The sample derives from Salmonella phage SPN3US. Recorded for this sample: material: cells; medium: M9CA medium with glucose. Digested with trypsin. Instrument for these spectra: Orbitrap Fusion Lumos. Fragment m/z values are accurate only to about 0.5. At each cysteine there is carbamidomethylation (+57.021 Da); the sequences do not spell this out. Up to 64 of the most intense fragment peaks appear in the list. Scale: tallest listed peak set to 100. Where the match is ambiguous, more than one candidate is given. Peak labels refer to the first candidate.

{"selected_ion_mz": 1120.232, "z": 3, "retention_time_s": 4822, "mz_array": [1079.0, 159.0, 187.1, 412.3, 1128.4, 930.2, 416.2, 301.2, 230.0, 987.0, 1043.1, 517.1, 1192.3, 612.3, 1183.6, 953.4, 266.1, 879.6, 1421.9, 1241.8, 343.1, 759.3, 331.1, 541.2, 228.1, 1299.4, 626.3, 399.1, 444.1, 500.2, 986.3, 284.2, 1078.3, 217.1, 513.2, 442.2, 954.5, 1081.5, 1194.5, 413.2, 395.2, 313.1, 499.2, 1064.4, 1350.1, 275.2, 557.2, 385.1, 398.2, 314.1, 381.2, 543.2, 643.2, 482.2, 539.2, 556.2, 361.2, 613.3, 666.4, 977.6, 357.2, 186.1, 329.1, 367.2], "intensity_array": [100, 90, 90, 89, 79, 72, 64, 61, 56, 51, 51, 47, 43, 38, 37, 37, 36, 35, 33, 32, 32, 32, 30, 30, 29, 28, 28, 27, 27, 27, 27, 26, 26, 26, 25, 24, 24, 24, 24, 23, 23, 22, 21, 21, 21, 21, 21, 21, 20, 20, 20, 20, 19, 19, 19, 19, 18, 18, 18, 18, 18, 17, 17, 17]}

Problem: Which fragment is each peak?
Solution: y2 +KK (275.2); y3 +H (412.3); y4 +E (541.2); y5 +A (612.3); y6 +F (759.3); y8 +GH (953.4); y9 +Q (1081.5); y11++ +HL (666.4); y15++ (879.6); y16++ +T (930.2); y17++ +L (987.0); y18++ +L (1043.1); y19++ +A (1079.0); y20++ +V (1128.4); y21++ +Q (1192.3); y22++ +V (1241.8); y23++ +D (1299.4); y24++ +T (1350.1); y26++ +GS (1421.9); b2 +DA (187.1); b3 +N (301.2); b4 +D (416.2); b5 +T (517.1); y3-NH3 (395.2); y9-NH3 (1064.4); b5-H2O (499.2); b5-NH3 (500.2); b6-H2O (556.2); b7-H2O (643.2); a2 (159.0); y10 or b23-H2O++ (1194.5); y3 M+1 (413.2); y5 M+1 (613.3); y8 M+1 (954.5)

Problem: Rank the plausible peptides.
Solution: DANDTGSTDVQVALLTAQINHLQGHFAEHKK (prob. 99%)

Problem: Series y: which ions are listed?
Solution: y2, y3, y4, y5, y6, y8, y9, y11, y15, y16, y17, y18, y19, y20, y21, y22, y23, y24 and y26.

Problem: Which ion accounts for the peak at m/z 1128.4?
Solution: The ion at m/z 1128.4 is y20++, corresponding to the last 20 residues (VALLTAQINHLQGHFAEHKK), charge 2+.